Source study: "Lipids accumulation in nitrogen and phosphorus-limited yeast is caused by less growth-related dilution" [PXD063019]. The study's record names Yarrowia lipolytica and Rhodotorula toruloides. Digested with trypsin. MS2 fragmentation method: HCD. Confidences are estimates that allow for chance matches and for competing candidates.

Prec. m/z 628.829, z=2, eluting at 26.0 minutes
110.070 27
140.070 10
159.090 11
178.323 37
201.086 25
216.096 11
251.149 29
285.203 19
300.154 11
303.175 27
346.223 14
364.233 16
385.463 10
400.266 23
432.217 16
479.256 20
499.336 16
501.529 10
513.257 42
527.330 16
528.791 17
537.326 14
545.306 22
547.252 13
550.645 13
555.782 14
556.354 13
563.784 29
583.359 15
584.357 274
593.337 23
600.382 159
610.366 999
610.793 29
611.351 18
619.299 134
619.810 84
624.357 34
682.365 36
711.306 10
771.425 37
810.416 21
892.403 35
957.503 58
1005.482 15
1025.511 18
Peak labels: y(3)+ +PRK (400.266), y(4)+ +H (537.326), y(5)+ +S (624.357), y(6)+ +F (771.425), y(7)+ +W (957.503), y(7)++ (479.256), y(8)++ +V (528.791), b(2)+ +EA (201.086), b(3)+ +V (300.154), b(9)++ (555.782), y(2)-H2O+ (285.203), imm. H (110.070), imm. W (159.090)
Assignment: EAVWFSHPRK, good, 90%
PTMs: none; Chemical formula: C59H85N17O14; Explained intensity: 12%; From protein: FGENESH: predicted gene_6.216 protein (FGENESH: predicted gene_6.216, A0A061B553); Position in protein: 4-13; Taxon: Rhodotorula toruloides; Measured neutral mass: 1255.643 Da; Order not shown by the fragments: E1-A2, P8-R9